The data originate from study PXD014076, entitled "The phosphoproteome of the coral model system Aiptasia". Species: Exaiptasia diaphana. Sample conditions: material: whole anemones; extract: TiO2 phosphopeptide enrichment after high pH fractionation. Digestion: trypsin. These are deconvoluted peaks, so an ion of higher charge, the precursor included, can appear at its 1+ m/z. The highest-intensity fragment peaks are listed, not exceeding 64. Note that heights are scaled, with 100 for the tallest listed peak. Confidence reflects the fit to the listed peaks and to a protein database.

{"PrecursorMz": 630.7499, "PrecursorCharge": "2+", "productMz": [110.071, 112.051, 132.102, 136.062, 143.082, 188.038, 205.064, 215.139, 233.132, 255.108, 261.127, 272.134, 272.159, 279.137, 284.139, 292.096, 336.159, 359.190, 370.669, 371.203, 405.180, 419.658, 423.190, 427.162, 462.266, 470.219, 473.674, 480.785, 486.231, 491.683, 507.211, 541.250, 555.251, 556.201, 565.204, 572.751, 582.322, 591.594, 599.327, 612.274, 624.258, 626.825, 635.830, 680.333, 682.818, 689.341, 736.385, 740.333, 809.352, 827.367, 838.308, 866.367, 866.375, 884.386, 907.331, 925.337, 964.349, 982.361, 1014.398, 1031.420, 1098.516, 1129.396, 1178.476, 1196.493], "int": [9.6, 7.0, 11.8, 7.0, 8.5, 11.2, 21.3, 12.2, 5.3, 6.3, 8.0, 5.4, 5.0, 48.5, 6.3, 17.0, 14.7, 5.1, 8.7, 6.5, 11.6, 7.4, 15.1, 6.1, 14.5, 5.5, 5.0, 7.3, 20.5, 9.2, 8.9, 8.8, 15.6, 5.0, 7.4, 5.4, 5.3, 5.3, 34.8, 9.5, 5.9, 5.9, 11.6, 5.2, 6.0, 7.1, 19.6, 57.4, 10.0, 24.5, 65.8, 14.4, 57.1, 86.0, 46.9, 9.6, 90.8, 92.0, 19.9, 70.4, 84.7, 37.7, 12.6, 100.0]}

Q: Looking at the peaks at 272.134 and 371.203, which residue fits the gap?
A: Here the gap is 99.069, a match for valine (V) with its residue mass of 99.068.

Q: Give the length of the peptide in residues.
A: The peptide is 11 residues long.

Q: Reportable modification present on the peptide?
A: Affirmative: phosphorylation on S5 and oxidation on M10.

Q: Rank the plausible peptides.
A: DRVDS[+79.9663]GQSGM[+15.9949]L
Confidence in the match: firm
Other contenders: none found

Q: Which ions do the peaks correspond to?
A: 132.102: y1, 279.137: y2, 336.159: y3, 423.190: y4, 272.134: b2, 371.203: b3, 486.231: b4, 838.308: b7, 419.658: b7++, 925.337: b8, 982.361: b9, 491.683: b9++, 1129.396: b10, 565.204: b10++, 215.139: y2-CH4SO, 261.127: y2-H2O, 272.159: y3-CH4SO, 359.190: y4-CH4SO, 405.180: y4-H2O, 255.108: b2-NH3, 555.251: b5-H3PO4, 612.274: b6-H3PO4, 740.333: b7-H3PO4, 370.669: b7-H3PO4++, 827.367: b8-H3PO4, 907.331: b8-H2O, 884.386: b9-H3PO4, 964.349: b9-H2O, 1031.420: b10-H3PO4, 556.201: b10-H2O++, 205.064: int GM[+15.9949], 292.096: int SGM[+15.9949]